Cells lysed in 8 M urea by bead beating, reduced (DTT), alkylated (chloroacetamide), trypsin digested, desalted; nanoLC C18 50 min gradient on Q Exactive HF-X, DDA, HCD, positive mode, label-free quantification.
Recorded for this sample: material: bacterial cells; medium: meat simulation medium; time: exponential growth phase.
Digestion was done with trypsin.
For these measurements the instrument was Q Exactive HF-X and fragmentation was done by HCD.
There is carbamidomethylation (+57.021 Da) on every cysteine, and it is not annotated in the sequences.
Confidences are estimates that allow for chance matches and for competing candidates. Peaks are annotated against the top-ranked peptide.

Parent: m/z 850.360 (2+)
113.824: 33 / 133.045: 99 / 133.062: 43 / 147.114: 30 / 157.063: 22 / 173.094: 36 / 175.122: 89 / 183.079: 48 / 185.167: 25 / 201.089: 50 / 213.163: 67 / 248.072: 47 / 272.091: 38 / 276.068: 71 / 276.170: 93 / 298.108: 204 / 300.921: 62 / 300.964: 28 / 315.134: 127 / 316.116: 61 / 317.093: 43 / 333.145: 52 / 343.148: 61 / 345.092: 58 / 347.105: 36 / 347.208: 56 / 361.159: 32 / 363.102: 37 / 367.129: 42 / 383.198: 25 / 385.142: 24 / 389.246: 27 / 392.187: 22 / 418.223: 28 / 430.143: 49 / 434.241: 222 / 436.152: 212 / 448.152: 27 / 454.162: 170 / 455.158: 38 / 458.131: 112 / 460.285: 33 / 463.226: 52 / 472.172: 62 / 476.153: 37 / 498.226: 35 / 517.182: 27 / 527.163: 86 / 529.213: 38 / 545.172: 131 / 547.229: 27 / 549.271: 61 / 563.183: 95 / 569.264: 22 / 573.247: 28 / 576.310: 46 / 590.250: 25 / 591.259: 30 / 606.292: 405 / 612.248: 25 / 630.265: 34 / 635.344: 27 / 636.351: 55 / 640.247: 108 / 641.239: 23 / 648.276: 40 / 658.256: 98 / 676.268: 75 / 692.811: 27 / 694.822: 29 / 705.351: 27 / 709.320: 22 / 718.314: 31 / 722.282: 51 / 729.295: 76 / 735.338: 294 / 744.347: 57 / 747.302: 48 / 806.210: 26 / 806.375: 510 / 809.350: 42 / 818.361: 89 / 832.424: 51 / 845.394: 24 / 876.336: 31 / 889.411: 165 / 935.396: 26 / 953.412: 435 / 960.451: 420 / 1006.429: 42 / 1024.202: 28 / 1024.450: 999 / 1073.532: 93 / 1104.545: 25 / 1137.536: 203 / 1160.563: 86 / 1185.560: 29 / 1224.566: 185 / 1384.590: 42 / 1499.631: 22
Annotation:
- y1 +R, 175.12
- y2 +T, 276.17
- y3 +A, 347.21
- y4 +S, 434.24
- y5 +D, 549.27
- y6 +G, 606.29
- y7 +E, 735.34
- y8 +A, 806.38
- y9 +M[Oxidation], 953.41
- y10 +A, 1024.45
- y11 +I, 1137.54
- y11(2+), 569.26
- y12 +S, 1224.57
- y13 +C, 1384.59
- y13(2+), 692.81
- y14 +D, 1499.63
- b2 +EA, 201.09
- b3 +D, 316.12
- b4 +C, 476.15
- b5 +S, 563.18
- b6 +I, 676.27
- b7 +A, 747.30
- y7-17, 718.31
- y9-64, 889.41
- y9-18, 935.40
- y10-64, 960.45
- y10-18, 1006.43
- y11-64, 1073.53
- y12-64, 1160.56
- b2-18, 183.08
- b3-18, 298.11
- b5-18, 545.17
- b6-18, 658.26
- b7-18, 729.30
- b8-18, 876.34
- a2, 173.09
- a6, 648.28
- p-64(2+), 818.36
- int CS, 248.07
- int DC, 276.07
- int CSI-18, 343.15
- int DCS-18, 345.09
- int ADC, 347.11
- int CSI, 361.16
- int DCS, 363.10
- imm C(cam), 133.05
Putative peptide: EADCSIAM[Oxidation]AEGDSATR
ID confidence: 0.99
Chemical formula: C64H106N20O30S2
Monoisotopic mass: 1698.6825 Da
Intensity explained: 71%
Bond coverage: 14 of 15
Protein: Cation-translocating P-type ATPase (RAK27_03330, A0AAW9JVL0)
Location: 543-558
Order not fixed by the main ion series: E1-A2